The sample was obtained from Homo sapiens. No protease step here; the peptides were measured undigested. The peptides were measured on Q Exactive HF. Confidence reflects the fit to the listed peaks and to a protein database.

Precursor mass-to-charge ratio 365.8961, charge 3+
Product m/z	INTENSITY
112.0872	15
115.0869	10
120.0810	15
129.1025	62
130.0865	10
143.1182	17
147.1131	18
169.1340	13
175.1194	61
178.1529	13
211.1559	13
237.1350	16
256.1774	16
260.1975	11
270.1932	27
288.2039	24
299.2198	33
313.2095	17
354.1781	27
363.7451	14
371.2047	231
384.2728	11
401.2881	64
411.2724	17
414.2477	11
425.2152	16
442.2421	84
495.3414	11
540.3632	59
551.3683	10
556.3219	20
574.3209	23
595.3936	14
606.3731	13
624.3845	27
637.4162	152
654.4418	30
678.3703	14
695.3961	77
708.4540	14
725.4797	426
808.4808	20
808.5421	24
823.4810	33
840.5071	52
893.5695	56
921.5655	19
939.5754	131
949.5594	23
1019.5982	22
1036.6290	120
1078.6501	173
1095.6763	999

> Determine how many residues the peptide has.
Residue count: 9.

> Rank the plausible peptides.
RVDAPRLLR
How sure: 99%

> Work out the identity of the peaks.
112.0872 [imm(R-NH3)], 120.0810 [b2-NH3++], 175.1194 [y1], 256.1774 [b2], 270.1932 [y2-H2O], 288.2039 [y2], 354.1781 [b3-NH3], 371.2047 [b3], 401.2881 [y3], 414.2477 [a4], 425.2152 [b4-NH3], 442.2421 [b4], 540.3632 [y4-NH3], 637.4162 [y5-NH3], 654.4418 [y5], 678.3703 [b6-NH3], 695.3961 [b6], 708.4540 [y6-NH3], 725.4797 [y6], 808.4808 [b7], 823.4810 [y7-NH3], 840.5071 [y7], 893.5695 [a8], 921.5655 [b8], 939.5754 [y8], 1095.6763 [prec]

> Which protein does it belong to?
SEC14-like protein 5 (SEC14L5, O43304), residues 62 to 70.

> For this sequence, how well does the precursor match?
The m/z should be 365.8964 in theory, so the error is -0.7 ppm.

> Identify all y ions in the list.
y1, y2, y3, y5, y6, y7 and y8.

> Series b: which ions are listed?
b2, b3, b4, b6, b7 and b8.